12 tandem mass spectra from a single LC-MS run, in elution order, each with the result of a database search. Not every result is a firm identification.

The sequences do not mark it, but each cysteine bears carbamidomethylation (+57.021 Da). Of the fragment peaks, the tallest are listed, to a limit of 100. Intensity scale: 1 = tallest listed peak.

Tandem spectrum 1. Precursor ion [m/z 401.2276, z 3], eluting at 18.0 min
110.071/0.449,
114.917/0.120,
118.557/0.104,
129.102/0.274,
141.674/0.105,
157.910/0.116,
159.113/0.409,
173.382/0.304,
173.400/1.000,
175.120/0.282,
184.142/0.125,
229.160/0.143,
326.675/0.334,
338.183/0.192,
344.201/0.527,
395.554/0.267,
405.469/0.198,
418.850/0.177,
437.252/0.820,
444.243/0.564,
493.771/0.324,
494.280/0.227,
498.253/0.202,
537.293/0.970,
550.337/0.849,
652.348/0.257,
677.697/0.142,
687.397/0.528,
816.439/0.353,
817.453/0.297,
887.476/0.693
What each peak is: 110.07 Imm-H, 175.12 y1, 326.68 b6++, 338.18 y2, 344.20 y5++, 395.55 precursor-NH3+++, 437.25 y3, 444.24 y7++, 493.77 y8++, 498.25 b5-NH3, 537.29 y9++, 550.34 y4, 652.35 b6, 687.40 y5, 816.44 y6, 887.48 y7
Suggested sequence: KSVAEHIVYR
Certainty: high, 99%
Competing matches: none
Theoretical neutral mass: 1200.6615 Da
Precursor mass error: -0.4 ppm
Order taken from the database: none

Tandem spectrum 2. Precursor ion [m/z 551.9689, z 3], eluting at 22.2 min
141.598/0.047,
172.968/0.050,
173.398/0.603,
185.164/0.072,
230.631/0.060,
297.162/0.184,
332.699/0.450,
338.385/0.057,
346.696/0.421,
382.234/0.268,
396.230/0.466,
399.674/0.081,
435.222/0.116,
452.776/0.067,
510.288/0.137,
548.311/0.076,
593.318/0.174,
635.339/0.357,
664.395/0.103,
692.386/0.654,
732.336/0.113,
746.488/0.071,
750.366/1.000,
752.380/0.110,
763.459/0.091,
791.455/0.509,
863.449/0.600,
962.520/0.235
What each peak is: 297.16 b5++, 346.70 b6++, 396.23 b7++, 435.22 y4, 452.78 b8++, 510.29 b9++, 548.31 y5, 593.32 b5, 635.34 y6, 664.40 a6, 692.39 b6, 750.37 y7, 763.46 a7, 791.46 b7, 863.45 y8, 962.52 y9
Suggested sequence: LRHEGVVIDSINSSK
Certainty: high, 99%
Competing matches: none
Theoretical neutral mass: 1652.8846 Da
Precursor mass error: +0.2 ppm
Order taken from the database: L1-G5, N12-K15

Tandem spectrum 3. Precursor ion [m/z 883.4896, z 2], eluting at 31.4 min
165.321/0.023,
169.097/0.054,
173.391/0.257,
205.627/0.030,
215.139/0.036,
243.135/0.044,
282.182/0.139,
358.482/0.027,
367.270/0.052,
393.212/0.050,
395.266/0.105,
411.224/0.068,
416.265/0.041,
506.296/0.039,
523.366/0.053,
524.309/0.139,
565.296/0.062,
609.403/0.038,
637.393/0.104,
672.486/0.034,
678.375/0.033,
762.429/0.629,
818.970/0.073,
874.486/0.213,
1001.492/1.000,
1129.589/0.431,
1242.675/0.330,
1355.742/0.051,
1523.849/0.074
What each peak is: 169.10 internal PA, 215.14 a2, 243.14 b2, 282.18 internal LPA, 393.21 b4-H2O, 395.27 internal LPAL, 411.22 b4, 416.27 y3, 506.30 b5-H2O, 524.31 b5, 565.30 y9++, 609.40 a6, 637.39 b6, 678.38 y11++, 762.43 y13++, 818.97 y14++, 874.49 precursor-H2O++, 1001.49 y8, 1129.59 y9, 1242.68 y10, 1355.74 y11, 1523.85 y13
Suggested sequence: ELPALLKPETEEQLR
Certainty: high, 99%
Competing matches: none
Theoretical neutral mass: 1764.9622 Da
Precursor mass error: +1.4 ppm
Order taken from the database: P3-A4, P8-E12, Q13-R15

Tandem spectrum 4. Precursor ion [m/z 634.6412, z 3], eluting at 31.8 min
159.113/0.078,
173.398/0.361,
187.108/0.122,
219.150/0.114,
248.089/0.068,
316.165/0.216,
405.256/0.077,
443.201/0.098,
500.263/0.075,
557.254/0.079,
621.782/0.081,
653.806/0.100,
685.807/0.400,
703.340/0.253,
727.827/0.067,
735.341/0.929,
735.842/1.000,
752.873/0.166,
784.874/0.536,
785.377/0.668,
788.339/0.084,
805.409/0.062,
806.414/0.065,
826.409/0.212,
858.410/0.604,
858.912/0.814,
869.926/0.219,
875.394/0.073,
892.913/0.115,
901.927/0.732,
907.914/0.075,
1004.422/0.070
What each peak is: 159.11 a2, 187.11 b2, 316.17 b3-H2O, 443.20 y6++, 557.25 y8++, 653.81 y10-CH4SO++, 685.81 y10++, 703.34 y11-CH4SO++, 735.34 y11++, 735.84 y11++ M+1, 752.87 y12-CH4SO++, 784.87 y12++, 785.38 y12++ M+1, 826.41 y13-CH4SO++, 858.41 y13++, 858.91 y13++ M+1, 869.93 y14-CH4SO++, 892.91 y14-H2O++, 901.93 y14++
Suggested sequence: VSFVVEQLDYDEM(+15.99)RR
Certainty: high, 99%
Competing matches: none
Theoretical neutral mass: 1900.8989 Da
Precursor mass error: +1.5 ppm
Order taken from the database: E6-Q7, L8-D9, Y10-R15

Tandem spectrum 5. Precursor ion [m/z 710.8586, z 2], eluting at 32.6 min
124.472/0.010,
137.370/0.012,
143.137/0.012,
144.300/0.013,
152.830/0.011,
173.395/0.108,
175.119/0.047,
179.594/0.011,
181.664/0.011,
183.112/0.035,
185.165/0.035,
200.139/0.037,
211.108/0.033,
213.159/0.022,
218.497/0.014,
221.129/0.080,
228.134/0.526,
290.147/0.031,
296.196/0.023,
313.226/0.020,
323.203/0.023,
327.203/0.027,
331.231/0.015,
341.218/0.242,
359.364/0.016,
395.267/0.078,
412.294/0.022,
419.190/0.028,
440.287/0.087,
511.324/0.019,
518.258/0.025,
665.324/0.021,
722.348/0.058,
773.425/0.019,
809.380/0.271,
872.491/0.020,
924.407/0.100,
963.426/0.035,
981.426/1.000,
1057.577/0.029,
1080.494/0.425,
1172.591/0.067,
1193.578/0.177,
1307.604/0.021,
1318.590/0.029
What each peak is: 175.12 y1, 185.17 internal LV-CO, 200.14 a2, 211.11 b2-NH3, 213.16 internal LV, 228.13 b2, 290.15 y2, 313.23 a3, 323.20 b3-H2O, 327.20 internal NLV, 341.22 b3, 412.29 a4, 419.19 y3, 440.29 b4, 518.26 y4, 665.32 y5, 722.35 y6, 809.38 y7, 924.41 y8, 963.43 y9-H2O, 981.43 y9, 1080.49 y10, 1193.58 y11
Suggested sequence: LNLVGDSGFVEDR
Certainty: high, 99%
Competing matches: none
Theoretical neutral mass: 1419.6994 Da
Precursor mass error: +2.3 ppm
Order taken from the database: L1-N2

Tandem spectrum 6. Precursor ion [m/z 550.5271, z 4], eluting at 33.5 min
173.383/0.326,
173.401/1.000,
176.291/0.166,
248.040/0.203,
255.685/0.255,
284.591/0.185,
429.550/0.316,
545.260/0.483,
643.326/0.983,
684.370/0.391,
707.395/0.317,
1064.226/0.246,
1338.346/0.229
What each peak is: 545.26 y8++, 643.33 y10++, 684.37 b6
Suggested sequence: LRDLGETEPVCFIDEIHR
Certainty: low, 60%
Competing matches: none

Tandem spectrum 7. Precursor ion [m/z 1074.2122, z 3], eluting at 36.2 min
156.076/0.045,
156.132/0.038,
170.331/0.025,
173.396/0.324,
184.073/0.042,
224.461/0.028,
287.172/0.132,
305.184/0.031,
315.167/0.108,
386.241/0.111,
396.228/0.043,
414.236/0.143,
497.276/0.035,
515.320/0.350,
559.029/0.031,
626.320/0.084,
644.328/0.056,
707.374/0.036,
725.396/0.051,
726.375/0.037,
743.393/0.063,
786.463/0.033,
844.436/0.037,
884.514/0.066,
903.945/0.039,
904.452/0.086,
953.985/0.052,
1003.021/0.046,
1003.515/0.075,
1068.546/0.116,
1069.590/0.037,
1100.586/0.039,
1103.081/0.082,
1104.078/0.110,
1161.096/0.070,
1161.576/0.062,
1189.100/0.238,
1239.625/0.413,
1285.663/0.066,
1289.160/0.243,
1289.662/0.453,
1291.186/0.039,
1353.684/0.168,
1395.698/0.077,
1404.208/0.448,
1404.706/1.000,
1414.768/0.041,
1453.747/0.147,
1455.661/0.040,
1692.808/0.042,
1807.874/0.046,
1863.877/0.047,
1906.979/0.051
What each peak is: 184.07 b3-H2O, 287.17 y3-H2O, 305.18 y3, 315.17 b4, 386.24 a5, 396.23 b5-H2O, 414.24 b5, 497.28 b6-H2O, 515.32 y5, 626.32 b7-H2O, 644.33 b7, 725.40 b8-H2O, 743.39 b8, 844.44 b9, 884.51 y9, 903.95 y17++, 1003.02 y19++, 1003.52 y19++ M+1, 1068.55 precursor-NH3+++, 1100.59 y11, 1103.08 y21++, 1189.10 y23++, 1239.63 y24++, 1285.66 y13, 1289.16 y25++, 1289.66 y25++ M+1, 1353.68 b27++, 1395.70 y27-NH3++, 1404.21 y27++, 1404.71 y27++ M+1, 1414.77 b15, 1453.75 y28++, 1692.81 b17, 1807.87 b18
Suggested sequence: GSGLVTEVTGDSIVVDYDKGQTDVNGVPLGTK
Certainty: fairly high, 90%
Competing matches: none
Theoretical neutral mass: 3219.6147 Da
Precursor mass error: +0.0 ppm
Order taken from the database: G1-L4, T6-E7, G10-D11, S12-I13, D16-Y17, G20-Q21, T22-D23, V24-V27, P28-L29, G30-K32

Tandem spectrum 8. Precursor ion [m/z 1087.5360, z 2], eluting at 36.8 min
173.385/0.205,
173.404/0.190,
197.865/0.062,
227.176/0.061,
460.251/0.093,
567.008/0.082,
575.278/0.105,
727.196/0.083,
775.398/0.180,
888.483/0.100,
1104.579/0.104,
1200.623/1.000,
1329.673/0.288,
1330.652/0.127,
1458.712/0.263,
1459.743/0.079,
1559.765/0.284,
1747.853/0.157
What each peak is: 227.18 b2, 460.25 y4, 575.28 y5, 775.40 y7, 888.48 y8, 1200.62 y11, 1329.67 y12, 1458.71 y13, 1559.77 y14
Suggested sequence: LIAEGMTEEPNTLSLDIGDR
Certainty: fairly high, 90%
Competing matches: none
Theoretical neutral mass: 2173.0573 Da
Precursor mass error: +0.1 ppm
Order taken from the database: A3-M6, P10-T12, S14-L15, I17-R20

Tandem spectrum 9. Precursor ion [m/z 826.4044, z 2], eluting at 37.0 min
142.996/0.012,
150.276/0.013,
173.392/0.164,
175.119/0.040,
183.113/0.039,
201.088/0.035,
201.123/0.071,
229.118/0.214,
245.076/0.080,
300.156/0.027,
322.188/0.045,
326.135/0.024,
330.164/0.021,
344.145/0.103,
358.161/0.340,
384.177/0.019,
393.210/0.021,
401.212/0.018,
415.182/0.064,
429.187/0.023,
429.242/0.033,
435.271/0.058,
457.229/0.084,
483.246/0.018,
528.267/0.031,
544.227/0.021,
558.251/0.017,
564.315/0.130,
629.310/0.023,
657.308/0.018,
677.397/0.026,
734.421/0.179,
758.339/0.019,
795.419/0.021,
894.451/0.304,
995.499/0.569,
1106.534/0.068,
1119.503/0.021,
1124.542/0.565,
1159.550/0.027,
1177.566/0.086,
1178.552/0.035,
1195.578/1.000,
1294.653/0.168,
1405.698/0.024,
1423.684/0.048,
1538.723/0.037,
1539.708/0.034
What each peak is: 175.12 y1, 201.09 internal AE, 201.12 a2, 229.12 b2, 245.08 internal DE, 300.16 internal EVA, 322.19 y2, 326.14 internal DEV-H2O, 330.16 a3, 344.15 internal DEV, 358.16 b3, 415.18 internal DEVA, 435.27 y3, 457.23 b4, 528.27 b5, 564.32 y4, 629.31 a6, 657.31 b6, 677.40 y5, 734.42 y6, 894.45 y7, 995.50 y8, 1106.53 y9-H2O, 1124.54 y9, 1177.57 y10-H2O, 1178.55 y10-NH3, 1195.58 y10, 1294.65 y11, 1423.68 y12, 1538.72 y13
Suggested sequence: LDEVAETCGIELFR
Certainty: high, 99%
Competing matches: none
Theoretical neutral mass: 1650.7923 Da
Precursor mass error: +1.2 ppm
Order taken from the database: none

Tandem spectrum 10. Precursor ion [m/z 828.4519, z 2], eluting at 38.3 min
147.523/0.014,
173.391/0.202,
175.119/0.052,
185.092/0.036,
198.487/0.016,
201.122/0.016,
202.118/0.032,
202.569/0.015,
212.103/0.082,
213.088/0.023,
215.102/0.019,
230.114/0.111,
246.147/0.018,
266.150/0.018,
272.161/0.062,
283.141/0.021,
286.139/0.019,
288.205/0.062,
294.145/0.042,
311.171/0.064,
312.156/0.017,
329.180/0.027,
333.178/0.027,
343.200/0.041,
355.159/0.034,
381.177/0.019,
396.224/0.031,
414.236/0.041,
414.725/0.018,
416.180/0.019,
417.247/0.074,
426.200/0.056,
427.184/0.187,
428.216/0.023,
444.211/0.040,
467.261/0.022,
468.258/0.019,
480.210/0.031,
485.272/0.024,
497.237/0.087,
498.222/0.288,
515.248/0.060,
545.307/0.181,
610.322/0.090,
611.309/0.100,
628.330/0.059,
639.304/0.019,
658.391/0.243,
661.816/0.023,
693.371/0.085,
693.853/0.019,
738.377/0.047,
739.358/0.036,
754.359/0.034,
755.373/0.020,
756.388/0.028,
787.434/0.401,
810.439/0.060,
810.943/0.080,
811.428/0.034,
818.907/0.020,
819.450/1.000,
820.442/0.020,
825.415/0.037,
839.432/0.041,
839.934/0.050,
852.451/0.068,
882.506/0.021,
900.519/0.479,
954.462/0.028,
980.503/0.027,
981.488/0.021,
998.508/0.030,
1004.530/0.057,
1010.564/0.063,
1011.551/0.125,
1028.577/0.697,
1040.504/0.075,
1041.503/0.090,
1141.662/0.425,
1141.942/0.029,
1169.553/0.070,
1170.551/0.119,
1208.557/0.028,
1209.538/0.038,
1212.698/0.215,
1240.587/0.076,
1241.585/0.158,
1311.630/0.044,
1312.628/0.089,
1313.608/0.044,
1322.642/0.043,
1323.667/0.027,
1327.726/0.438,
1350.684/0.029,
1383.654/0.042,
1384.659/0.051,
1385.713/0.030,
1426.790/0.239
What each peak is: 175.12 y1, 201.12 internal TV, 202.12 a2, 212.10 b2-H2O, 213.09 b2-NH3, 215.10 internal VD, 230.11 b2, 286.14 internal VDA, 288.21 y2, 311.17 b3-H2O, 312.16 b3-NH3, 329.18 b3, 417.25 y3, 426.20 b4-H2O, 427.18 b4-NH3, 428.22 internal DALQ, 444.21 b4, 497.24 b5-H2O, 498.22 b5-NH3, 515.25 b5, 545.31 y4, 610.32 b6-H2O, 611.31 b6-NH3, 628.33 b6, 658.39 y5, 738.38 b7-H2O, 739.36 b7-NH3, 756.39 b7, 787.43 y6, 819.45 precursor-H2O++, 852.45 b8-NH3, 882.51 y7-H2O, 900.52 y7, 980.50 b9-H2O, 981.49 b9-NH3, 1010.56 y8-H2O, 1011.55 y8-NH3, 1028.58 y8, 1141.66 y9, 1212.70 y10, 1327.73 y11, 1350.68 b12-H2O, 1426.79 y12
Suggested sequence: QTVDALQLEIQELR
Certainty: high, 99%
Competing matches: none
Theoretical neutral mass: 1654.8890 Da
Precursor mass error: +0.1 ppm
Order taken from the database: Q1-T2

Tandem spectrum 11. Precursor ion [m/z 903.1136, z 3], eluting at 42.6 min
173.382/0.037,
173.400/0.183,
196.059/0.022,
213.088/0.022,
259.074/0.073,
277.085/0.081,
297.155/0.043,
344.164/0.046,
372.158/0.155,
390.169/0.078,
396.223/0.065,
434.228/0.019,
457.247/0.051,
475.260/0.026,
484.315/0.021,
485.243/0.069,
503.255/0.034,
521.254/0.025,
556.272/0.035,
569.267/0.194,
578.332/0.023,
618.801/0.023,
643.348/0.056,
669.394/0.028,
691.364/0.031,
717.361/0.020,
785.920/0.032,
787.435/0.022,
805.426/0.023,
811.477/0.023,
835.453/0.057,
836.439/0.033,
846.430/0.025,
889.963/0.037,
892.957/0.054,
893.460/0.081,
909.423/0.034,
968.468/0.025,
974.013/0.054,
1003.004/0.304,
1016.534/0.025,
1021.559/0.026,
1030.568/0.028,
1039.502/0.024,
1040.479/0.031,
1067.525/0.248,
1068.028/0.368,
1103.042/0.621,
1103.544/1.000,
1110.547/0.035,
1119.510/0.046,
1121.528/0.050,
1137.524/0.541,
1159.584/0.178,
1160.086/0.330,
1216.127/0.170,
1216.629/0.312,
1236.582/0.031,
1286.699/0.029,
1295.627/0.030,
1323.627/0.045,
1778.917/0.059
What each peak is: 213.09 b2-CH4SO, 259.07 b2-H2O, 277.09 b2, 372.16 b3-H2O, 390.17 b3, 457.25 y4-NH3, 475.26 a4, 485.24 b4-H2O, 503.26 b4, 556.27 b5-H2O, 643.35 y12++, 785.92 y15++, 787.44 y7, 835.45 y16++, 892.96 y17++, 893.46 y17++ M+1, 1003.00 y19++, 1067.53 y20++, 1068.03 y20++ M+1, 1103.04 y21++, 1103.54 y21++ M+1, 1119.51 b10-H2O, 1137.52 b10, 1159.58 y22++, 1160.09 y22++ M+1, 1216.13 y23++, 1216.63 y23++ M+1, 1236.58 b11
Suggested sequence: EM(+15.99)LIAEGYDVVADLGRGDEALEAVR
Certainty: fairly high, 90%
Competing matches: none
Theoretical neutral mass: 2706.3171 Da
Precursor mass error: +0.7 ppm
Order taken from the database: E1-M2, G7-Y8, A12-D13, L14-D18, E19-R25

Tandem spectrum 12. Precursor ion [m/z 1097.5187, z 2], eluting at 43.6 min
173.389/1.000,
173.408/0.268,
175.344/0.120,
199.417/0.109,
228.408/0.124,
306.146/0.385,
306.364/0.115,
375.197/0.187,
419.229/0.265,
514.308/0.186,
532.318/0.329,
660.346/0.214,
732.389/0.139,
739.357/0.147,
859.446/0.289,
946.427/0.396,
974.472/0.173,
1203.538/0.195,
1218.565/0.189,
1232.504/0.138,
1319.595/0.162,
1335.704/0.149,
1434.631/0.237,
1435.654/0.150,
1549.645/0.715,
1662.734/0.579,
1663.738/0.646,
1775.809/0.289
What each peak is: 306.15 b3, 375.20 y3, 419.23 b4, 514.31 b5-H2O, 532.32 b5, 660.35 y5, 859.45 y8, 974.47 y9, 1319.60 y12, 1434.63 y13, 1549.65 y14, 1662.73 y15, 1663.74 y15 M+1, 1775.81 y16
Suggested sequence: SFALLLDDTDEDGAAWVAER
Certainty: high, 99%
Competing matches: none
Theoretical neutral mass: 2193.0226 Da
Precursor mass error: +0.1 ppm
Order taken from the database: S1-A3, T9-E11, G13-A15, W16-V17, A18-R20

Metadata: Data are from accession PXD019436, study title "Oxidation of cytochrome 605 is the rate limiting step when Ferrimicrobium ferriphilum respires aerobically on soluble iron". The sample was obtained from Ferrimicrobium acidiphilum DSM 19497. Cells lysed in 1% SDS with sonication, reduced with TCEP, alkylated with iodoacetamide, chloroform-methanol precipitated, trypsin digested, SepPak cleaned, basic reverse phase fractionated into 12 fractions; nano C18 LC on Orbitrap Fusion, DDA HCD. The sample: run type: fraction series; strain: DSM 19497; material: cells; fraction: basic reverse phase fraction 08. Enzyme used for proteolysis: trypsin. Instrument: Orbitrap Fusion (fragmentation by HCD).